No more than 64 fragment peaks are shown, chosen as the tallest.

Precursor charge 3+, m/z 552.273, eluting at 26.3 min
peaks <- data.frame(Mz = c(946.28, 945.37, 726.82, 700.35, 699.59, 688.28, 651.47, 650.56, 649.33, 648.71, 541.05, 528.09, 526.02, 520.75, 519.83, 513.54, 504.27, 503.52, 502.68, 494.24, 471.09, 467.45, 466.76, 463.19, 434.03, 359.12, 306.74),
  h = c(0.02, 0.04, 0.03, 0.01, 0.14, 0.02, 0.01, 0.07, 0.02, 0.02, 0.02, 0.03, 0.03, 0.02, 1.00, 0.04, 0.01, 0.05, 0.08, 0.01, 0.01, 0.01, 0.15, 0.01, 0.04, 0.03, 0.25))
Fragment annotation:
306.74 → y5^2
359.12 → y3
466.76 → y13^3
519.83 → precursor-98^3
650.56 → y13-98^2
699.59 → y13^2
945.37 → b10-98
946.28 → b10-98 M+1
Plausible peptides:
  [+42.0106]-SQPGPKPAAS[+79.9663]PRPSR - very likely
PTMs: acetylation on the N-terminus and phosphorylation on S10
Chemical formula: C67H112N23O24P
Theoretical neutral mass: 1653.7988 Da
Explained intensity: 79%
Bond coverage: 3 of 14
Protein match: Calpastatin (Cast, P51125)
Taxon: Mus musculus
Observed mass: 1653.797 Da
Order taken from the database: S1-Q2, P3-S10, P11-R12, P13-R15

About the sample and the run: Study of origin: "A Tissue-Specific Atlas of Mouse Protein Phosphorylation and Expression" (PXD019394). The material is from Mus musculus. Recorded for this sample: run type: fraction series; material: testis; extract: phosphopeptides, SCX-IMAC enrichment; fraction: 8. The proteins were cleaved with trypsin. Spectra from LTQ Orbitrap, fragmentation method CID. Fragment masses are of low resolution, good to about 0.5 m/z.